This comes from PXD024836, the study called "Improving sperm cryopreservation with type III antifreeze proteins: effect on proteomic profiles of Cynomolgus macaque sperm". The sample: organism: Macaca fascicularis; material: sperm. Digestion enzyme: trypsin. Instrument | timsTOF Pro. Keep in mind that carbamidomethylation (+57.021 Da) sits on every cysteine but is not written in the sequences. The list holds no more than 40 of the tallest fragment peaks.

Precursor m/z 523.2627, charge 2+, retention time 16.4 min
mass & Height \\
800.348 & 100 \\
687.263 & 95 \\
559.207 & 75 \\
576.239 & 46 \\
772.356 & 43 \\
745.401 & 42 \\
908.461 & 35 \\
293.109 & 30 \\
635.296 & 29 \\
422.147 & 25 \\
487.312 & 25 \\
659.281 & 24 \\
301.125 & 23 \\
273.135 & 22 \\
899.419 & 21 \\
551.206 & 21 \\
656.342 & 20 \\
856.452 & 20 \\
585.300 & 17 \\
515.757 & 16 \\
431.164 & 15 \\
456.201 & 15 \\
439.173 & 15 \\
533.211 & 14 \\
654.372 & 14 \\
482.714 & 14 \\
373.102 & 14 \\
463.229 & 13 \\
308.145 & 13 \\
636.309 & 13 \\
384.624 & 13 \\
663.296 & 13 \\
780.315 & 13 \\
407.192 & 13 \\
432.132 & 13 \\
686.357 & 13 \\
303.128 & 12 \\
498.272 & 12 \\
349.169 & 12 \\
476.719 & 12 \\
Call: HYEEQLVK (confidence 0.99)
Modified residues: none
Elemental formula: C47H72N12O15
Cleavage: one end was not made by the enzyme
Fragment matches:
| m/z | ion |
|---|---|
| 293.109 | internal-YE |
| 301.125 | b2 |
| 422.147 | internal-YEE |
| 559.207 | b4 |
| 687.263 | b5 |
| 745.401 | y6 |
| 772.356 | a6 |
| 800.348 | b6 |
| 899.419 | b7 |
| 908.461 | y7 |